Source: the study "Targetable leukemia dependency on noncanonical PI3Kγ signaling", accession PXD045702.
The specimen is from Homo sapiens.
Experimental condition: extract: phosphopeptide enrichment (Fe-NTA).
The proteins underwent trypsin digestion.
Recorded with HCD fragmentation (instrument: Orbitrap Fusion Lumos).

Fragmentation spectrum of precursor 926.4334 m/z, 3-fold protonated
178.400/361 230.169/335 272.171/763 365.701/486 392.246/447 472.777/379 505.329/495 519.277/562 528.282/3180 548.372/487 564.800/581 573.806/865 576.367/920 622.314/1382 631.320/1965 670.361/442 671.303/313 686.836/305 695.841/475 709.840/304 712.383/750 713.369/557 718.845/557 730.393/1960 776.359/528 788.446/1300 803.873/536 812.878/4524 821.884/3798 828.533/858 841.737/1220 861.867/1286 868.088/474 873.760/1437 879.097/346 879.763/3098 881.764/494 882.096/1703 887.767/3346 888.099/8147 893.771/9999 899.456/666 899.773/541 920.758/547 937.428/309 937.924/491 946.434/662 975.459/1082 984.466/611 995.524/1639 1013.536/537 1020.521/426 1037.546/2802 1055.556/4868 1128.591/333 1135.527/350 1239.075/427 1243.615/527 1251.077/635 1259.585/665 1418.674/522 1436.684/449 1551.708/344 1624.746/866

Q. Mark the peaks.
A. 272.171 -> y2+, 730.393 -> y6+, 365.701 -> y6++, 1055.556 -> y9+, 528.282 -> y9++, 1436.684 -> y12+, 718.845 -> y12++, 1551.708 -> y13+, 776.359 -> y13++, 392.246 -> b1+, 505.329 -> b2+, 576.367 -> b3+, 788.446 -> b5+, 472.777 -> b6++, 671.303 -> b9++, 861.867 -> b12++, 712.383 -> y6-H2O+, 713.369 -> y6-NH3+, 1037.546 -> y9-H2O+, 519.277 -> y9-H2O++, 1418.674 -> y12-H2O+, 709.840 -> y12-H2O++, 946.434 -> y16-H3PO4++, 1128.591 -> b8-H3PO4+, 564.800 -> b8-H3PO4++, 1243.615 -> b9-H3PO4+, 622.314 -> b9-H3PO4++, 686.836 -> b10-H3PO4++, 1624.746 -> b12-H3PO4+, 812.878 -> b12-H3PO4++, 975.459 -> b15-H3PO4++, 548.372 -> a3+, 893.771 -> p-H3PO4+++, 920.758 -> p-NH3+++

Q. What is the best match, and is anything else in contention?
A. (+304.21)-SLAPDRS(+79.97)DDEHDPLDNTSRPR - 99%

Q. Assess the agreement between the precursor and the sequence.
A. Computed m/z 926.4319, giving +1.6 ppm error.

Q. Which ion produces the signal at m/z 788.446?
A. Peak m/z 788.446 -> b5+: the first 5 residues (SLAPD), charge 1+.